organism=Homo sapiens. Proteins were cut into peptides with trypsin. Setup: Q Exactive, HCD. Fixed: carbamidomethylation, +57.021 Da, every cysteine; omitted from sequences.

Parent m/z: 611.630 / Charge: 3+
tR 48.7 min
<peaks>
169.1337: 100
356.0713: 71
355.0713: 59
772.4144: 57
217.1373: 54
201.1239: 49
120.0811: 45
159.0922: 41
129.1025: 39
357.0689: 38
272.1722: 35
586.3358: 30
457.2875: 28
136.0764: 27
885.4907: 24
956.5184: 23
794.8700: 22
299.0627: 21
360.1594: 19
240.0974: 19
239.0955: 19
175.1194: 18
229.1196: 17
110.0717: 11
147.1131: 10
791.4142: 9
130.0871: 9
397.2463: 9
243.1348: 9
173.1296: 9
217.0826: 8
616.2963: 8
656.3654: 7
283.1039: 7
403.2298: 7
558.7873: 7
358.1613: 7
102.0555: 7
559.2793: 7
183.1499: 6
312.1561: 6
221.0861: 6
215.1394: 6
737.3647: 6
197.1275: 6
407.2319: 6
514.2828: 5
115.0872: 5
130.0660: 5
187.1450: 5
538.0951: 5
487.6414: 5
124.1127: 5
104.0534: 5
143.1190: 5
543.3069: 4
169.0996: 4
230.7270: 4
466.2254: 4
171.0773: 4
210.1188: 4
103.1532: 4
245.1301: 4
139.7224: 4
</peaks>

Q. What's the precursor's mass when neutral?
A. M = (m/z − 1.00728) × 3 = 1831.868 Da.

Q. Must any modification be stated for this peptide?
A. No modification to report.

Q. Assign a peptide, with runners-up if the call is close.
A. LMDLEDCALWEGKPR
Match confidence: 99%

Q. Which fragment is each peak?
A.
102.0555 imm. E
104.0534 imm. M
159.0922 imm. W
175.1194 y1
217.1373 a2
245.1301 b2
272.1722 y2
358.1613 internal DLE
360.1594 b3
457.2875 y4
558.7873 y9++
586.3358 y5
616.2963 y10++
737.3647 y12++
772.4144 y6
794.8700 y13++
885.4907 y7
956.5184 y8

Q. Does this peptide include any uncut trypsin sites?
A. The peptide contains none.

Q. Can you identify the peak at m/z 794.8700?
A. That peak, m/z 794.8700, is y13++: the last 13 residues (DLEDCALWEGKPR), charge 2+.

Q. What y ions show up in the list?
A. y1, y2, y4, y5, y6, y7, y8, y9, y10, y12 and y13.

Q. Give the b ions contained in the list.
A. b2 and b3.